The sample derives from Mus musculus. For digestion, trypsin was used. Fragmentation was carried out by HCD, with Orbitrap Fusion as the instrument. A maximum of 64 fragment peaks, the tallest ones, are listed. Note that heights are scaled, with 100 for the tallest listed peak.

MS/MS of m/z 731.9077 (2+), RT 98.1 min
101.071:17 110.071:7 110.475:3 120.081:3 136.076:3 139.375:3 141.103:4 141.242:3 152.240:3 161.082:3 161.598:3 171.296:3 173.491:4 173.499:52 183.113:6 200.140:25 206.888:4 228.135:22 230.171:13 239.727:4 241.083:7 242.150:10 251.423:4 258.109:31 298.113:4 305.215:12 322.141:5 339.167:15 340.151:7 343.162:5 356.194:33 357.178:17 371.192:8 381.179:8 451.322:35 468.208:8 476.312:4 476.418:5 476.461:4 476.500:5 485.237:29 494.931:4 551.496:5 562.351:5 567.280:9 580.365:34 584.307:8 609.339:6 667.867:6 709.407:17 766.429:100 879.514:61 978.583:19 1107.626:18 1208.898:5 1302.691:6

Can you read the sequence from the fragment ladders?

Precursor m/z 731.9077 at 2+ works out to 1461.801 Da neutral mass.

y series read C-terminus first; origin at water plus a proton (19.018):
y1 451.322: +432.304 = K(+304.21)
y2 580.365: +129.043 = E
y3 709.407: +129.042 = E
y4 766.429: +57.022 = G
y5 879.514: +113.085 = L/I
y6 978.583: +99.069 = V
y7 1107.626: +129.043 = E
Final y -> MH+: 355.18 = unidentified residues

Starting from a proton (1.007), the b series reads from the N-terminus:
b2 228.135: +227.128 = a gap that fits A + R, or L/I + N, or Q + V (order open)
b3 356.194: +128.059 = Q
b4 485.237: +129.043 = E
b5 584.307: +99.070 = V

These singly charged ions give only part of the sequence: <gap 227.128>QEVLGEEK[TMTpro]. Each L may be isoleucine.

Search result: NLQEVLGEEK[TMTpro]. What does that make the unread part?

227.128 Da is NL, whose residues add up to 227.127.
Total: 1461.800 Da calculated, 1461.801 Da from the precursor.

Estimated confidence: 99%
Explained peaks: {"imm Q": 101.071, "a2": 200.140, "b2": 228.135, "int. LQ": 242.150, "int. QE": 258.109, "tag ion": 305.215, "b3-NH3": 339.167, "b3": 356.194, "int. QEV": 357.178, "int. LQE": 371.192, "y1": 451.322, "b4-NH3": 468.208, "b4": 485.237, "y2-H2O": 562.351, "b5-NH3": 567.280, "y2": 580.365, "b5": 584.307, "y8-H2O^2": 609.339, "y3": 709.407, "y4": 766.429, "y5": 879.514, "y6": 978.583, "y7": 1107.626}